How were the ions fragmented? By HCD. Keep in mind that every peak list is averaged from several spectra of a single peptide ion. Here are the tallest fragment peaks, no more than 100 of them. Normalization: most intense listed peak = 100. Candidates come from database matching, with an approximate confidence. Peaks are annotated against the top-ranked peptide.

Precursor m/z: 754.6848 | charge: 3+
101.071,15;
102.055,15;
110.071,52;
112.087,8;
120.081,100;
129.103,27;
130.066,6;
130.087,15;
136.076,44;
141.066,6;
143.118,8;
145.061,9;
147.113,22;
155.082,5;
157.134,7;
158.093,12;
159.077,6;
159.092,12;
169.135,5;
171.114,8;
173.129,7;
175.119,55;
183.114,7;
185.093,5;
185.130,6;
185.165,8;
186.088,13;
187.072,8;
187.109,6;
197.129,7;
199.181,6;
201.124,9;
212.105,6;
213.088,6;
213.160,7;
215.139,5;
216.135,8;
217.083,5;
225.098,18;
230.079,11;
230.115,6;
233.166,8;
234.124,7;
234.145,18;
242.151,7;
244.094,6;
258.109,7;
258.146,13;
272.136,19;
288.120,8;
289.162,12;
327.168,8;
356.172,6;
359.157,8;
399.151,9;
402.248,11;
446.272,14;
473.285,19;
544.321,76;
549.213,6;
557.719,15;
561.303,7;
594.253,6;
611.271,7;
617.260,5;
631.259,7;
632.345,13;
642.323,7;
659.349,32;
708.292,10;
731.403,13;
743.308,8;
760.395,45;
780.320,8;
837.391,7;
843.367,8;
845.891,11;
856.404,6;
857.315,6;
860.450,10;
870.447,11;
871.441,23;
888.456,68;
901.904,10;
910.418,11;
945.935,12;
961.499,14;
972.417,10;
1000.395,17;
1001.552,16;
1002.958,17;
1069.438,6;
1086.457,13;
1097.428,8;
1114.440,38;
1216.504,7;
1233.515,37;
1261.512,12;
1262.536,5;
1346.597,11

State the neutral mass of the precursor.
2261.033 Da, i.e. (m/z − 1.00728) × 3.

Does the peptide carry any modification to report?
Yes, record a sodium ion in place of a proton on E6.

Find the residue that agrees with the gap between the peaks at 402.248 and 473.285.
A difference of 71.037 is observed; it matches alanine (A), residue mass 71.037.

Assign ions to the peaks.
- y1, 175.119
- y2, 289.162
- y3, 402.248
- y4, 473.285
- y5, 544.321
- y6, 659.349
- y7, 760.395
- y8, 888.456
- y15++, 910.418
- y16++, 945.935
- y17++, 1002.958
- b2, 145.061
- b3, 258.146
- b6, 594.253
- b7, 708.292
- b9, 1000.395
- b10, 1114.440
- b11, 1261.512
- y1-NH3, 158.093
- y2-NH3, 272.136
- y6-NH3, 642.323
- y8-H2O, 870.447
- y15-NH3++, 901.904
- b10-NH3, 1097.428
- a9, 972.417
- a10, 1086.457
- a11, 1233.515
- internal GL-CO, 143.118
- internal AI-CO, 157.134
- internal DA-CO, 159.077
- internal GL, 171.114
- internal AI, 185.130
- internal NA, 186.088
- internal DA, 187.072
- internal QT-H2O, 212.105
- internal TD, 217.083
- internal QT, 230.115
- internal IQ, 242.151
- internal EN, 244.094
- internal DAA, 258.109
- internal TDA, 288.120
- internal TDAA, 359.157
- imm(Q), 101.071
- imm(E), 102.055
- imm(R-NH3), 112.087
- imm(F), 120.081
- imm(Y), 136.076
- b11 isotope, 1262.536

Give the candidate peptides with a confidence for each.
SGLNAENYENFIQTDAAINR + a sodium ion in place of a proton (+21.982 Da) (site open)
ID confidence: confident, 99%
Lower-ranked matches: nothing close

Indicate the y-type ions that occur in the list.
y1, y2, y3, y4, y5, y6, y7, y8, y15, y16 and y17.